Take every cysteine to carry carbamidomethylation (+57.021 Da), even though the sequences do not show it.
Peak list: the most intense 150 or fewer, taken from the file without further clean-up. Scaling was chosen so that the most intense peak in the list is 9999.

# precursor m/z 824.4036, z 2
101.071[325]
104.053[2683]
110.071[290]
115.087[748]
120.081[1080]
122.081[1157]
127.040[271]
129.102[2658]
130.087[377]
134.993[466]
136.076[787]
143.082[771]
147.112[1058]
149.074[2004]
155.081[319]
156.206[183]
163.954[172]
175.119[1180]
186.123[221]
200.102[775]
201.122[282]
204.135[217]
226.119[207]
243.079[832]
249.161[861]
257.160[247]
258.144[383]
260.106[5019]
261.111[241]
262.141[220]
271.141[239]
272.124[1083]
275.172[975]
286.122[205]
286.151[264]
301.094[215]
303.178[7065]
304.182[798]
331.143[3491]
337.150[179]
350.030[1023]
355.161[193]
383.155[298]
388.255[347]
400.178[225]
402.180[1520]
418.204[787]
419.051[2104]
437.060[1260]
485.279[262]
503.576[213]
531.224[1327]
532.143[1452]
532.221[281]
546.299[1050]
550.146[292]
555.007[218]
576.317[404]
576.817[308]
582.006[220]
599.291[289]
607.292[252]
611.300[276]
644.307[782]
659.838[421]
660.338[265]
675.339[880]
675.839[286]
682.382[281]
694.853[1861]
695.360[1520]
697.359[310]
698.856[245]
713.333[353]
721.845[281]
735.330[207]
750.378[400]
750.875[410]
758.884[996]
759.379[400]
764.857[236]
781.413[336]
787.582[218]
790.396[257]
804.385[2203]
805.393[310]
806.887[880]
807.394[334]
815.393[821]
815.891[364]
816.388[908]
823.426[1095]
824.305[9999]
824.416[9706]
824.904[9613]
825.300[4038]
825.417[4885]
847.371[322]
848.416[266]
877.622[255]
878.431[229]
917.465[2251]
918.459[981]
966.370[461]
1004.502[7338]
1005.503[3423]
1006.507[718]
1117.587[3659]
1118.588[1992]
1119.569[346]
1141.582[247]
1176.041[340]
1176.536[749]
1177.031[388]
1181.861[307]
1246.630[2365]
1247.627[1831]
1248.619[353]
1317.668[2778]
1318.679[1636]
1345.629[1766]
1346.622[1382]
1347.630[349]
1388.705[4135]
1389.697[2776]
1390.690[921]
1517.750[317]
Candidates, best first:
1) MQAAEISLEEKDQR (very strong, 99%)
Theoretical neutral mass: 1646.7934 Da | Error: -0.4 ppm | Bond coverage: 13 of 13 | Protein match: Myocardial zonula adherens protein (MYZAP, P0CAP1) | Organism: Homo sapiens | Measured neutral mass: 1646.793 Da
Ion assignments:
mz,ion
1004.502,y8
303.178,y2
260.106,b2
1388.705,y12
1117.587,y9
331.143,b3
1005.503,y8 13C
1317.668,y11
1389.697,y12 13C
104.053,immonium M
1246.630,y10
917.465,y7
804.385,y6
1118.588,y9 13C
694.853,y12²⁺
1247.627,y10 13C
1345.629,b12
1318.679,y11 13C
402.180,b4
695.360,y12²⁺ 13C
1346.622,b12 13C
531.224,b5
175.119,y1
272.124,int AAE
546.299,y4
758.884,y13²⁺
1390.690,y12 13C2
675.339,y5
243.079,b2-NH3
815.393,p-H2O²⁺
304.182,y2 13C
418.204,y3
644.307,b6
200.102,int QA
143.082,int AA
115.087,int AA-CO
1006.507,y8 13C2
750.875,y13-NH3²⁺ 13C
759.379,y13²⁺ 13C
750.378,y13-NH3²⁺
258.144,int EK
815.891,p-H2O²⁺ 13C
1248.619,y10 13C2
713.333,b7-H2O
1347.630,b12 13C2
101.071,immonium Q
805.393,y6 13C
201.122,int IS
286.151,y2-NH3
607.292,b11-NH3²⁺
261.111,b2 13C
271.141,int QAA

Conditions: The sample was taken from Homo sapiens. Recorded for this sample: run type: fraction series; material: ureter tissue; clinical group: healthy; extract: whole tissue protein extract, OFFGel isoelectric focusing prefractionation, tryptic digest; method: Q Exactive, 120 min reversed-phase gradient, DDA; fraction: OFFGel fraction 6. Protease for the digest: trypsin. Acquired with HCD fragmentation.